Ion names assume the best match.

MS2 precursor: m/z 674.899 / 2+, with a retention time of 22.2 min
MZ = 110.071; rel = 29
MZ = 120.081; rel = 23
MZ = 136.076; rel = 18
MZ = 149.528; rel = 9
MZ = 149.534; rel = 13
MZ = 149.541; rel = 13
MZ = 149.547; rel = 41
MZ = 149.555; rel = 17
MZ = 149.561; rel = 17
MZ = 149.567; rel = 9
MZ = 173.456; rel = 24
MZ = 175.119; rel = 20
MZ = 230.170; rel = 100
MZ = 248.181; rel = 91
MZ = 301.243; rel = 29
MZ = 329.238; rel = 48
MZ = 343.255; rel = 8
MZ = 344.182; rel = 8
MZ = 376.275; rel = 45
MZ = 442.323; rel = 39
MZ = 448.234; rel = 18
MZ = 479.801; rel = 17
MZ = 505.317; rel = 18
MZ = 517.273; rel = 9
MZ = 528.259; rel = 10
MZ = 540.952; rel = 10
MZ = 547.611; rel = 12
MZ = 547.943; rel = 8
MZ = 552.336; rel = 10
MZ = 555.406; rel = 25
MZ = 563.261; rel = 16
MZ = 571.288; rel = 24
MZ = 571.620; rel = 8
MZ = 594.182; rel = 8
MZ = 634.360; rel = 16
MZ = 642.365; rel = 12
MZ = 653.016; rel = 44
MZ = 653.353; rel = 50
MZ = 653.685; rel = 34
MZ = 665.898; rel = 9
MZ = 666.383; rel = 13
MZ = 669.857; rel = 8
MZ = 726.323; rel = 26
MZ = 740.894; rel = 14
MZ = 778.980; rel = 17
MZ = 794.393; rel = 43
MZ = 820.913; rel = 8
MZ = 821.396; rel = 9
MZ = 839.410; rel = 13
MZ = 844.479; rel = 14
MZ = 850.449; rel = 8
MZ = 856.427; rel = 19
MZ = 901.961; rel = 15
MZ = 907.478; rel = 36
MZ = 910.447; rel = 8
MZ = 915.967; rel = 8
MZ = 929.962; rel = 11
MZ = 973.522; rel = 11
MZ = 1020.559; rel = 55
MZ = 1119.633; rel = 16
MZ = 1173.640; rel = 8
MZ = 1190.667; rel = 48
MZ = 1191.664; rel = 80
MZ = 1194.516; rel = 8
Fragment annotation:
| m/z | ion |
|---|---|
| 376.28 | y1+ |
| 505.32 | y2+ |
| 634.36 | y3+ |
| 794.39 | y4+ |
| 907.48 | y5+ |
| 1020.56 | y6+ |
| 329.24 | b1+ |
| 442.32 | b2+ |
| 555.41 | b3+ |
| 844.48 | b5+ |
| 973.52 | b6+ |
| 301.24 | a1+ |
| 665.90 | prec-H2O++ |
| 666.38 | prec-NH3++ |
| 230.17 | whole tag |
Call: (+229.16)-VLIC(+57.02)EEK(+229.16) (99%)
Modifications: a TMT 6/10/11-plex tag on the N-terminus, carbamidomethylation on C4 and a TMT 6/10/11-plex tag on K7
Matched intensity: 34%
Bonds covered: 6 of 6
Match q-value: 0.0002
Source protein: WD repeat-containing protein 48 (WDR48, Q8TAF3)
Position in protein: 288-294
Species: Homo sapiens
Residues the ladder does not order: none

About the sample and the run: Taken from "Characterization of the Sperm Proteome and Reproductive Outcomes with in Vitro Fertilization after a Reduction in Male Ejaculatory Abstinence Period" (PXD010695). The sample is from Homo sapiens. Recorded for this sample: material: sperm from semen; clinical group: normal. Digest: trypsin. Which instrument and fragmentation? Orbitrap Fusion and HCD.